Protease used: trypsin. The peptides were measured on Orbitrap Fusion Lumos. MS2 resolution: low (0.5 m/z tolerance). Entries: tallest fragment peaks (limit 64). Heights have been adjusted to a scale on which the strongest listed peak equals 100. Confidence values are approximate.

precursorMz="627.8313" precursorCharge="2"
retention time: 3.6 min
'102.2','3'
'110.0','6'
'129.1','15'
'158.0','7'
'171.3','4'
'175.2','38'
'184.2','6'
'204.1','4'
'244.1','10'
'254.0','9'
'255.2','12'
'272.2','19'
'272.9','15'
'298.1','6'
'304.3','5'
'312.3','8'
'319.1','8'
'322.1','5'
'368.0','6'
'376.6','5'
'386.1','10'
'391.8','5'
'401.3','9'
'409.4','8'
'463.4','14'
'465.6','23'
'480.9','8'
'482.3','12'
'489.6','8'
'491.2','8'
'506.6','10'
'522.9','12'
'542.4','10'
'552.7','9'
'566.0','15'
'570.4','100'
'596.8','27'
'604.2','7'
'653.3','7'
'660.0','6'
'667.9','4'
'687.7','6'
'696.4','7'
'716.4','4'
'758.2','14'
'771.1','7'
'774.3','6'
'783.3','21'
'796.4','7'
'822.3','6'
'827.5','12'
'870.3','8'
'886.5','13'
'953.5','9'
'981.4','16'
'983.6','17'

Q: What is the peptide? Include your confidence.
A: DRPGAAGASPTVR
Confidence in the match: 99%
Other contenders: none in contention

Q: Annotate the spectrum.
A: 570.4: y12^2+ | 175.2: y1 | 783.3: b9 | 272.2: b2 | 983.6: y11 | 981.4: b11 | 758.2: y8 | 886.5: y10 | 255.2: b2-NH3 | 542.4: y5-NH3 | 244.1: a2 | 953.5: a11 | 254.0: b2-H2O | 696.4: b8 | 158.0: y1-NH3

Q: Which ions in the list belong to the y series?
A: y1, y8, y10, y11 and y12.

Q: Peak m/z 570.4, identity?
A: m/z 570.4 is due to y12^2+, that is, the last 12 residues (RPGAAGASPTVR), charge 2+.

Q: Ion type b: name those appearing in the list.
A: b2, b8, b9 and b11.

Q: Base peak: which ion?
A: m/z 570.4 is y12^2+: the last 12 residues (RPGAAGASPTVR), charge 2+.